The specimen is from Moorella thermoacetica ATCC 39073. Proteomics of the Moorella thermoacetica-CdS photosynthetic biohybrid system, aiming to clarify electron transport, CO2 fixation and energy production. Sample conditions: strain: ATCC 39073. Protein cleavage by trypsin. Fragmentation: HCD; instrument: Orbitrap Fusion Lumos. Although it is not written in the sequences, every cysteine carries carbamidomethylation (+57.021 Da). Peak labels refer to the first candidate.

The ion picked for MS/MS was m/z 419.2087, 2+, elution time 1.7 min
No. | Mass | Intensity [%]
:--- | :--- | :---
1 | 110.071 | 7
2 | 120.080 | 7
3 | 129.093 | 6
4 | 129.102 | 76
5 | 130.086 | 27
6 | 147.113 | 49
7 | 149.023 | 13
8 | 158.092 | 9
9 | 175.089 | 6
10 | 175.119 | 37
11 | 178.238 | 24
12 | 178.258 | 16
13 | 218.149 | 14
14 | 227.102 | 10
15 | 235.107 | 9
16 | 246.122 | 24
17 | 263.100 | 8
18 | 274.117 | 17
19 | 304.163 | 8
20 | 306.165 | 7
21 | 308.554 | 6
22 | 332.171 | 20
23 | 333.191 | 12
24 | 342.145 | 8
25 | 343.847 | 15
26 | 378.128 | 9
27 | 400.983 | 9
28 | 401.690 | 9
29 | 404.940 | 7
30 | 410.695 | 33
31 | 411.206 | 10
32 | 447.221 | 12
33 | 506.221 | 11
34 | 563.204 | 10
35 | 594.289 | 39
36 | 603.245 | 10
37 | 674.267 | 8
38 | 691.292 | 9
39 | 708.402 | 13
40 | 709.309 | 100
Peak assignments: y_6 709.309; y_1-H2O 129.102; y_1 147.113; y_5 594.289; parent-NH3++ 410.695; y_1-NH3 130.086; y_2 218.149; y_4 447.221; b_4 506.221; b_2-NH3 227.102; b_5-NH3 603.245; b_6 691.292; internal DFD 378.128; internal DF-CO 235.107; internal DF 263.100; b_6-NH3 674.267; F immonium 120.080
Matches:
* KDFDNAK - 99%
Modified residues: none; Formula: C36H56N10O13; Bond coverage: 6 of 6; Protein's organism: Moorella thermoacetica; Neutral mass: 836.403 Da; Order not fixed by the main ion series: none